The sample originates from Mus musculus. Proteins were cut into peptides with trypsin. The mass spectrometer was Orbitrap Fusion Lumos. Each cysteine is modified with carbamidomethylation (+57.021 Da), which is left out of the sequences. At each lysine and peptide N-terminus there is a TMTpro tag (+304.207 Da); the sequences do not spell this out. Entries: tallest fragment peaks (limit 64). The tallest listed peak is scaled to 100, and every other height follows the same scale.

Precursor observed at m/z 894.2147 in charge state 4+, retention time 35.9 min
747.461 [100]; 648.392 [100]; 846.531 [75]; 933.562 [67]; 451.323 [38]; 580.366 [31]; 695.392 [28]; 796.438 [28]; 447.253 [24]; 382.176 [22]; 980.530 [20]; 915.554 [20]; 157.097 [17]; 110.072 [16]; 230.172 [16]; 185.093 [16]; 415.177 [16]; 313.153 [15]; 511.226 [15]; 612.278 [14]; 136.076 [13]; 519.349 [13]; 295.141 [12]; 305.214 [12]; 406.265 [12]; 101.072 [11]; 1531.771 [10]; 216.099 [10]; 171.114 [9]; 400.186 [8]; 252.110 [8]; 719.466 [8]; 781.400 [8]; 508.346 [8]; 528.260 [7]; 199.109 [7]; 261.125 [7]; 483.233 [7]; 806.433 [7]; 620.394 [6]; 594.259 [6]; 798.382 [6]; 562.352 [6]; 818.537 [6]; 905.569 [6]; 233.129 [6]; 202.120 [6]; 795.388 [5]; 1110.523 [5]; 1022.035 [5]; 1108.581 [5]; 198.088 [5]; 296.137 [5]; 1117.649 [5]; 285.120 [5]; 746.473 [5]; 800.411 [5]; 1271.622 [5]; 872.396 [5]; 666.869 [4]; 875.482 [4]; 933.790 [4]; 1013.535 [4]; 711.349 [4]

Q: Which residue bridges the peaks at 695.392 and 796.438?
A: The match is threonine (T): gap 101.046, residue mass 101.048.

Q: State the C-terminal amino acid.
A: Lysine [K].

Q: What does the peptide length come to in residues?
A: Residue count: 28.

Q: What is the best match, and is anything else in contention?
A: TLEVVSPSQSVTGSAGHTPYYQSPTDEK [high]

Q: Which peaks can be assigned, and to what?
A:
451.323	y1
580.366	y2
695.392	y3
796.438	y4
447.253	y5 2+
980.530	y6
1108.581	y7
1531.771	y10
406.265	b1
519.349	b2
648.392	b3
747.461	b4
846.531	b5
933.562	b6
1117.649	b8
1022.035	b18 2+
562.352	y2-H2O
875.482	y5-H2O
915.554	b6-H2O
1013.535	b18-NH3 2+
620.394	a3
719.466	a4
818.537	a5
905.569	a6
157.097	int(SP-CO)
171.114	int(TP-CO)
185.093	int(SP)
198.088	int(SQ-H2O)
199.109	int(TP)
216.099	int(SQ)
233.129	int(PY-CO)
261.125	int(PY)
295.141	int(PSQ-H2O)
296.137	int(GHT)
313.153	int(PSQ)
400.186	int(SPSQ)
101.072	imm(Q)
110.072	imm(H)
136.076	imm(Y)
305.214	whole tag

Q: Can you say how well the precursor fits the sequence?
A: Referenced to the computed m/z of 894.2106, the error is +4.6 ppm.